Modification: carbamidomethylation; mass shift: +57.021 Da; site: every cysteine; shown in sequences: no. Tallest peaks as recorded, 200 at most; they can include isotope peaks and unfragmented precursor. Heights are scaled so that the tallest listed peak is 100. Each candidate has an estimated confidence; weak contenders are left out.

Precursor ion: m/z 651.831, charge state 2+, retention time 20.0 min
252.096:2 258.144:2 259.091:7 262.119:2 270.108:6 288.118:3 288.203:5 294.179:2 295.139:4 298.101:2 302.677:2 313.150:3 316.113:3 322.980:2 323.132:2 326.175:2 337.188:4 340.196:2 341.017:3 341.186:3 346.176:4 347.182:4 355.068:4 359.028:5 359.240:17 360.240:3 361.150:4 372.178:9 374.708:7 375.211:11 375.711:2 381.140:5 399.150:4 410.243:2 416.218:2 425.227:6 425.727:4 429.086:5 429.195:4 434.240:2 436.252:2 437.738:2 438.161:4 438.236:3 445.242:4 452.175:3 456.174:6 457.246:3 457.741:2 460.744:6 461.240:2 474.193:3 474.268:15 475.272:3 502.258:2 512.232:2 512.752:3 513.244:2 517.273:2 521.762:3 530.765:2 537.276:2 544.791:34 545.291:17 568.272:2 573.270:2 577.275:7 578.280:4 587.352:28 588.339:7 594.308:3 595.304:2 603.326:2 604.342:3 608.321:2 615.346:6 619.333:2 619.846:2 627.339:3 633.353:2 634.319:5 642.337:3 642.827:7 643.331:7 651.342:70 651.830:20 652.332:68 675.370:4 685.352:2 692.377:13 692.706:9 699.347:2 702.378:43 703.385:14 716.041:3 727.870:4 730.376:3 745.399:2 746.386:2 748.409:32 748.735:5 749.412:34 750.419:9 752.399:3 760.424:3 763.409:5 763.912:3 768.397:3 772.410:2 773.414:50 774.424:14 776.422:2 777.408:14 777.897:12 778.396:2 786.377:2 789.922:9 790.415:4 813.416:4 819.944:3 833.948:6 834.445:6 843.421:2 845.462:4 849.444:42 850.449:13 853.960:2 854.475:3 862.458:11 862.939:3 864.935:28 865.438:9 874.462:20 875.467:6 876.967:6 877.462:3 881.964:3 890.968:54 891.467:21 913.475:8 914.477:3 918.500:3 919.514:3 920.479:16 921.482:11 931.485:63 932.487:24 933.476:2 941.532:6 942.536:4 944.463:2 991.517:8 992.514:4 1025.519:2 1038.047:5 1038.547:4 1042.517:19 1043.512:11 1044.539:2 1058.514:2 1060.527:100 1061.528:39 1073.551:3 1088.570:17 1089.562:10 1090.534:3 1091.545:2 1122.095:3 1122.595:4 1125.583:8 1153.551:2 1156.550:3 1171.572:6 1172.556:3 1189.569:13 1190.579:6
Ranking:
#1 LEEGTADLDALR	99%
Monoisotopic mass: 1301.6463 Da | Bonds covered: 10 of 11 | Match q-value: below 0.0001
Fragment assignments:
259.091: int EE
270.108: int EGT-H2O
288.118: int EGT
288.203: y2
298.101: int EEG-H2O
316.113: int EEG
359.240: y3
360.240: y3+i
372.178: b3
429.195: b4
437.738: y8²⁺
474.268: y4
475.272: y4+i
512.232: b5-H2O
521.762: y10-H2O²⁺
530.765: y10²⁺
587.352: y5
642.827: parent-H2O²⁺
643.331: parent-H2O²⁺+i
651.830: parent²⁺
685.352: y6-NH3
702.378: y6
703.385: y6+i
773.414: y7
774.424: y7+i
874.462: y8
875.467: y8+i
913.475: y9-H2O
914.477: y9-H2O+i
931.485: y9
932.487: y9+i
1042.517: y10-H2O
1043.512: y10-H2O+i
1060.527: y10
1061.528: y10+i
1189.569: y11
1190.579: y11+i

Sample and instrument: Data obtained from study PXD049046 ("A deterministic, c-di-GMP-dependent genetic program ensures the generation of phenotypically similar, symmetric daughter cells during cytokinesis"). Source organism: Myxococcus xanthus. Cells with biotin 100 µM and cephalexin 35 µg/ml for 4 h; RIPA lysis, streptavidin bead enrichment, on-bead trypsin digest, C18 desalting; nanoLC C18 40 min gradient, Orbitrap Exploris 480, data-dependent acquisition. Experimental condition: material: cells; treatment: biotin 100 µM and cephalexin 35 µg/ml; time: 4 h; medium: 1% CTT liquid medium; extract: streptavidin enrichment of biotinylated proteins, on-bead tryptic digest. Protein digestion was performed with trypsin. The peptide ions were fragmented by HCD; the mass spectrometer was Orbitrap Exploris 480.